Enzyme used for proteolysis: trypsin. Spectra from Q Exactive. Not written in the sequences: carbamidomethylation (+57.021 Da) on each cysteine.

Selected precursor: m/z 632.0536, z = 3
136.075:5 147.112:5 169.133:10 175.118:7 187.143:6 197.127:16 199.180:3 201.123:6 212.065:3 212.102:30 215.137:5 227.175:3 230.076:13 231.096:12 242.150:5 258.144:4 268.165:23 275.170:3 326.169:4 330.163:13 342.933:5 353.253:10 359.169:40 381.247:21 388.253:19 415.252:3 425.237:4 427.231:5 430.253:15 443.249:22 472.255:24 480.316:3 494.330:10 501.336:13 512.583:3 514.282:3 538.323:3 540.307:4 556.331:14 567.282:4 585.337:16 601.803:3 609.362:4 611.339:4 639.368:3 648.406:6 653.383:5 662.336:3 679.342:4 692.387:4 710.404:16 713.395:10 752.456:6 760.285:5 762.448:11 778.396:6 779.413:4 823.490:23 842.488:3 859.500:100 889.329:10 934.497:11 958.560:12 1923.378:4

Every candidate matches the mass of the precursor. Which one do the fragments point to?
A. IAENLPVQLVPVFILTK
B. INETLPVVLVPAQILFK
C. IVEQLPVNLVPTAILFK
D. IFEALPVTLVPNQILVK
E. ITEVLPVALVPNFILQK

Choice E (ITEVLPVALVPNFILQK). The matched b and y ions number 1 for A, 2 for B, 1 for C, 1 for D and 15 for E.

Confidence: 99%
Fragment annotation: y1 (147.11), a2 (187.14), b2-H2O (197.13), int(IL-CO) (199.18), int(PN) (212.10), b2 (215.14), int(IL) (227.18), int(TE) (231.10), int(LQ) (242.15), y2-NH3 (258.14), int(PVA) (268.17), y2 (275.17), b3-H2O (326.17), int(TEV) (330.16), int(PNF) (359.17), int(LPVA) (381.25), y3 (388.25), a4 (415.25), b4-H2O (425.24), y7²⁺ (430.25), b4 (443.25), int(PNFI) (472.26), int(PVALV) (480.32), y4 (501.34), b5-H2O (538.32), b5 (556.33), int(PNFIL) (585.34), y5 (648.41), b6 (653.38), int(PNFILQ) (713.40), b7 (752.46), y6 (762.45), b8 (823.49), y7 (859.50), y8 (958.56)